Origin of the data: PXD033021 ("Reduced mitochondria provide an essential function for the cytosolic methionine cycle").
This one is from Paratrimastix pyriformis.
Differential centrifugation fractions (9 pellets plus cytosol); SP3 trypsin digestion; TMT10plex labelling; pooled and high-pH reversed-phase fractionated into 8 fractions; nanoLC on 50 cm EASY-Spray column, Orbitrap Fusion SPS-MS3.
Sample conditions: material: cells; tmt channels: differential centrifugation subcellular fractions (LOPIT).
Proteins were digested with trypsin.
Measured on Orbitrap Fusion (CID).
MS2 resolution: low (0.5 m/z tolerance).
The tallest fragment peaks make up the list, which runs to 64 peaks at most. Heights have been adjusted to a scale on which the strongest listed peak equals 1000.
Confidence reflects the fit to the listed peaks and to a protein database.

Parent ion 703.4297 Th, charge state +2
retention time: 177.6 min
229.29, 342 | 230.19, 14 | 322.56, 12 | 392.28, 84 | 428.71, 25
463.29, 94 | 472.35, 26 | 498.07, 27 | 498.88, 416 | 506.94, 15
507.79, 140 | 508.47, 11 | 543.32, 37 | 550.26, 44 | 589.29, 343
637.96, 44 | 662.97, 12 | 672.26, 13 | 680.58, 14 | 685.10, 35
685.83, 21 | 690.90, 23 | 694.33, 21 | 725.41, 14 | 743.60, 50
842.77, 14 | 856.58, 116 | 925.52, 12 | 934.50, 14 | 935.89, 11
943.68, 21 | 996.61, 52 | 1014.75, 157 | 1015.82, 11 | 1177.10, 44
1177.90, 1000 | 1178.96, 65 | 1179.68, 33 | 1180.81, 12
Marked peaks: y2 at 229.29, y3 at 392.28, y4 at 463.29, y5 at 550.26, b3 at 543.32, b5 at 743.60, b6 at 856.58, b7 at 943.68, b8 at 1014.75, b9 at 1177.90, b8-H2O at 996.61, b8 M+1 at 1015.82, b9 M+1 at 1178.96
Best candidate: [TMT6plex]-TLVSLISAYPL - very high, 99%
Monoisotopic mass: 1404.8431 Da
Share of listed intensity explained: 60%
Cleavages seen: 6 of 10
Protein: Membrane bound O-acyl transferase family protein (PAPYR_6822, A0ABQ8ULN4)
Position in protein: 19-29
Species: Paratrimastix pyriformis
Precursor neutral mass: 1404.845 Da
Termini: one end was not made by the enzyme